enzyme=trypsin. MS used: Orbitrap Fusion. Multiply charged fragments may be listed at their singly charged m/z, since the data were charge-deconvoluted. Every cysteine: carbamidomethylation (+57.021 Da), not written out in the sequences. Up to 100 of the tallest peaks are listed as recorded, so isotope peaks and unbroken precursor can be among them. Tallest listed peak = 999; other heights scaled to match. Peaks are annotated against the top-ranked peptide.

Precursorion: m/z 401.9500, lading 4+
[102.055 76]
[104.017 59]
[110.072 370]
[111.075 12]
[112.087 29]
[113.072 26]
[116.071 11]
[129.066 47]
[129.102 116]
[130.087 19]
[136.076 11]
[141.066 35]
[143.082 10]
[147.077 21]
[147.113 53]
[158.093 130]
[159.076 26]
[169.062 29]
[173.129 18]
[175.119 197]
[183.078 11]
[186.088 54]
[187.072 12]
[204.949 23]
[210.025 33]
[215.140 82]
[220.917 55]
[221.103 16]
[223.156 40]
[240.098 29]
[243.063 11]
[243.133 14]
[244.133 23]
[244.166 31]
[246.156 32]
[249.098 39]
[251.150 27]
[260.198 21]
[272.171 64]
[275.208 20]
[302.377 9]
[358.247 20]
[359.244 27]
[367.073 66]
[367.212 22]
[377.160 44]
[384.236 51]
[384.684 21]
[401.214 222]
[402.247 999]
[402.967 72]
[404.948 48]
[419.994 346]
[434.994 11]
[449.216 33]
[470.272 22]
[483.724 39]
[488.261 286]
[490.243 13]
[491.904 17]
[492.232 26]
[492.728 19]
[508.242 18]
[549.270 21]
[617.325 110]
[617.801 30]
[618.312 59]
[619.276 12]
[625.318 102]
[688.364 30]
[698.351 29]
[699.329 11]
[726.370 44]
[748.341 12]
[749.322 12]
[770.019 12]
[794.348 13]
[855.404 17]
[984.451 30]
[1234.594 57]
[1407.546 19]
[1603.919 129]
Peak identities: imm. H at 110.072, y4+ at 488.261, y1+ at 175.119, y1-NH3+ at 158.093, y5+ at 625.318, a2+ at 215.140, imm. E at 102.055, y10+ at 1234.594, y6+ at 726.370, y8-H2O++ at 483.724, y8+ at 984.451, y10++ at 617.801, imm. R-NH3 at 112.087, y9++ at 549.270, y8++ at 492.728, y7+ at 855.404, b2+ at 243.133, b4-H2O+ at 490.243, imm. H M+1 at 111.075
Candidates, best first: {"IEQHIEETHGQQR": 0.99}
Modified residues: none
Formula: C66H105N23O24
Calculated monoisotopic mass: 1603.7703 Da
Intensity explained: 31%
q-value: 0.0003
Precursor neutral mass: 1603.771 Da
Residues whose order the peaks leave open: I1-E2, G10-Q12